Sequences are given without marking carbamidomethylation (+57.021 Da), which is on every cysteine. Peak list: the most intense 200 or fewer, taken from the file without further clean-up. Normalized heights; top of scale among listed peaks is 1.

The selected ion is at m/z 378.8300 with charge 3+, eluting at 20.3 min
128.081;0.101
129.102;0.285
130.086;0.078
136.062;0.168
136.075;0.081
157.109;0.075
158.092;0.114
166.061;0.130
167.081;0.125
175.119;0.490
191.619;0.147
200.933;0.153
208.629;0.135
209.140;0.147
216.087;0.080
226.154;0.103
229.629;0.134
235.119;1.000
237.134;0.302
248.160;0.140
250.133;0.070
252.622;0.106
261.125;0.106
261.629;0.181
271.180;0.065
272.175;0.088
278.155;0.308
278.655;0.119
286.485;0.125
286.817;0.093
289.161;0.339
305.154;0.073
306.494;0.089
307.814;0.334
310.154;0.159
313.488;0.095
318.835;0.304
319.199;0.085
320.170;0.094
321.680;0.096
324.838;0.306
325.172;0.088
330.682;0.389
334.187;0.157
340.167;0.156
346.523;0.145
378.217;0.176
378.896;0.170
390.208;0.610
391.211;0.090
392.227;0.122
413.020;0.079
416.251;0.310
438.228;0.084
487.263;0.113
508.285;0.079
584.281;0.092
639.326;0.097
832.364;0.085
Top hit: PHVM(+15.99)S(+79.97)PTNR
Posterior probability: 0.99
Modifications: oxidation on M4 and phosphorylation on S5
Calculated monoisotopic mass: 1133.4689 Da
Error: -0.6 ppm
Explained intensity: 29%
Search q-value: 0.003
Taxon: Homo sapiens
Observed mass: 1133.468 Da
Order not fixed by the main ion series: P1-H2, M4-S5
Marked peaks:
mz,ion
157.109,y1-H2O
158.092,y1-NH3
175.119,y1
235.119,b2
289.161,y2
334.187,b3
390.208,y3
391.211,y3 isotope
487.263,y4

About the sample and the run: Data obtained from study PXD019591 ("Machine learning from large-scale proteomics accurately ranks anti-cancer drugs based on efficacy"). Sample origin: Homo sapiens. Recorded for this sample: material: cancer cell line. Digestion protease: trypsin. Data were collected with HCD fragmentation on Q Exactive Plus.